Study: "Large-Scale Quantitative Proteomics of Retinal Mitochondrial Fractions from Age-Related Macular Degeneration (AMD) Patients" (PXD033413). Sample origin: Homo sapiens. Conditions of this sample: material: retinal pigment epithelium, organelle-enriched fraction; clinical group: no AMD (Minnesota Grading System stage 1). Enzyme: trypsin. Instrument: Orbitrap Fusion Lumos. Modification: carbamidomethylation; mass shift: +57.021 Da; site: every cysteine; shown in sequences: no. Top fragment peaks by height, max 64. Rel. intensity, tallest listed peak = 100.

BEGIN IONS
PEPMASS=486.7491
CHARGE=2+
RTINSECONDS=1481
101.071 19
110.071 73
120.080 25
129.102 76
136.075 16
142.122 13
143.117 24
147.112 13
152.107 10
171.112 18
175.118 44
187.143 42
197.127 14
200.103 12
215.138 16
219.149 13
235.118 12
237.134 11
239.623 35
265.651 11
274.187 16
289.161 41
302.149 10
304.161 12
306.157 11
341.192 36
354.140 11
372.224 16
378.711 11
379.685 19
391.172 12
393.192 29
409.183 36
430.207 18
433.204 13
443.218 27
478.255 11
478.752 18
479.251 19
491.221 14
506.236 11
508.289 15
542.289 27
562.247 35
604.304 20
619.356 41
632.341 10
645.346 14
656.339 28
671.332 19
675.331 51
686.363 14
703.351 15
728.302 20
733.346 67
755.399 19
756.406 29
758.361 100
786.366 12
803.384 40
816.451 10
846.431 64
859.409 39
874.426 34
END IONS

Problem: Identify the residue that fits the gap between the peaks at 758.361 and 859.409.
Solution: Observed difference: 101.048. Matching residue: threonine (T). Residue mass: 101.048.

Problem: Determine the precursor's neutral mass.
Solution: That works out to 971.484 Da: (m/z − 1.00728) × 2.

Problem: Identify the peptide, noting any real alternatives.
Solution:
#1 LTSEVHMR	0.99

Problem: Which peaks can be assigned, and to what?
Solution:
758.361,y6
110.071,imm H
175.118,y1
187.143,a2
859.409,y7
542.289,y4
443.218,y3
671.332,y5
379.685,y6++
430.207,y7++
215.138,b2
197.127,b2-H2O
306.157,y2